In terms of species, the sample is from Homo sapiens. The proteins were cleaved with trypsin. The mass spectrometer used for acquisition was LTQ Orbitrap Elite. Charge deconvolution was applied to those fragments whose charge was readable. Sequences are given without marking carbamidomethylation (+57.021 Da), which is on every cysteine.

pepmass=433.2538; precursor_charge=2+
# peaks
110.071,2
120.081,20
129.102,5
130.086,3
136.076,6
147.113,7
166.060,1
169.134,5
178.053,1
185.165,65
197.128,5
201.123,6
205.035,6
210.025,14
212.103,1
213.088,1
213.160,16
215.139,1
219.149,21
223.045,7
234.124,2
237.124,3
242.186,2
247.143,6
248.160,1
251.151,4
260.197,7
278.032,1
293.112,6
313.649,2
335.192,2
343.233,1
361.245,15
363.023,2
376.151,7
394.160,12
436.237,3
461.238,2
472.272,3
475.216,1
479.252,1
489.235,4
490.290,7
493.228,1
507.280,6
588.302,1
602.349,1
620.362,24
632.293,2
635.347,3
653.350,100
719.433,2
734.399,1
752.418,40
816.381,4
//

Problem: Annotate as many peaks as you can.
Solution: y1 +K (147.113) | y2 +L (260.197) | y3 +T (361.245) | y4 +E (490.290) | y5 +Y (653.350) | y6 +V (752.418) | b2 +IV (213.160) | y1-H2O (129.102) | y1-NH3 (130.086) | y2-H2O (242.186) | y3-H2O (343.233) | y4-H2O (472.272) | b5-H2O (588.302) | a2 (185.165) | internal-TL-H2O (197.128) | internal-TL (215.139) | internal-YE (293.112) | internal-YET-H2O (376.151) | internal-YET (394.160) | internal-VYET (493.228) | imm Y (136.076)

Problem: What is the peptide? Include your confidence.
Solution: IVYETLK
Est. probability: 99%
Lower-ranked matches: n/a

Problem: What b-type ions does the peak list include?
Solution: b2.

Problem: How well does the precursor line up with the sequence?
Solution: Against the calculated m/z of 433.2551, the error is -3.0 ppm.